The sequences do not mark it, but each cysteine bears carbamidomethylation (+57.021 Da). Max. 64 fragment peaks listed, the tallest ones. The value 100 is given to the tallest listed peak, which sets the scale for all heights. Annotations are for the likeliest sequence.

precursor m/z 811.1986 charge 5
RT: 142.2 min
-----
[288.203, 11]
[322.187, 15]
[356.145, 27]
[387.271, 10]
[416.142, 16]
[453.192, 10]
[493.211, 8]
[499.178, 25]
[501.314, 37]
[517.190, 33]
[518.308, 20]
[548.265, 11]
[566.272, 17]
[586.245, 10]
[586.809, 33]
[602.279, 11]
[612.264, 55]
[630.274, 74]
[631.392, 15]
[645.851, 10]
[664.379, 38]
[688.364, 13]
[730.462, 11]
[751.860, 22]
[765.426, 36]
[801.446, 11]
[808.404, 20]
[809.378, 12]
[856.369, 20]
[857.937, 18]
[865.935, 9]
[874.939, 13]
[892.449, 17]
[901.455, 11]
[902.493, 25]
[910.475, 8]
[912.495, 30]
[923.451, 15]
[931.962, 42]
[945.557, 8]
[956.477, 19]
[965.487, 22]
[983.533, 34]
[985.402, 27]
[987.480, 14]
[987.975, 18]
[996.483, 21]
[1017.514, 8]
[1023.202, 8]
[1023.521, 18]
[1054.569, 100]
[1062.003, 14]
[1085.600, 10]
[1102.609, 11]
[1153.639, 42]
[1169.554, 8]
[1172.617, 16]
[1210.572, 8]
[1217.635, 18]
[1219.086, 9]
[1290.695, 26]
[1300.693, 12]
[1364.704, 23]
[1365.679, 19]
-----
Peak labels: 288.20 (y2), 387.27 (y3), 501.31 (y4), 664.38 (y5), 765.43 (y6), 912.50 (y7), 983.53 (y8), 1054.57 (y9), 1153.64 (y10), 1290.70 (y11), 645.85 (y11++), 874.94 (y15++), 931.96 (y16++), 996.48 (y17++), 1062.00 (y18++), 1169.55 (y20++), 1219.09 (y21++), 416.14 (b3), 517.19 (b4), 630.27 (b5), 856.37 (b7), 493.21 (b8++), 751.86 (b13++), 808.40 (b14++), 857.94 (b15++), 901.46 (b16++), 965.49 (b17++), 865.94 (y15-H2O++), 923.45 (y16-NH3++), 987.48 (y17-H2O++), 987.98 (y17-NH3++), 1210.57 (y21-NH3++), 453.19 (b4-CH4SO), 499.18 (b4-H2O), 566.27 (b5-CH4SO), 612.26 (b5-H2O), 892.45 (b16-H2O++), 956.48 (b17-H2O++), 602.28 (a5), 322.19 (int LAH), 356.15 (int PEE), 518.31 (int PVLAH), 631.39 (int PVLAHI)
Leading candidate: M[Oxidation]MHTIPEEPVLAHIVSQMENESNQHVAAFTYNVLR (70%) or MM[Oxidation]HTIPEEPVLAHIVSQMENESNQHVAAFTYNVLR (30%)
The peaks do not settle the modification site.

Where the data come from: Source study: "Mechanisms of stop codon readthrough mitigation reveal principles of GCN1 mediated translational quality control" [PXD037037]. Organisms in this study: Caenorhabditis elegans and Homo sapiens. The proteins underwent trypsin digestion. Which instrument and fragmentation? Q Exactive HF and HCD.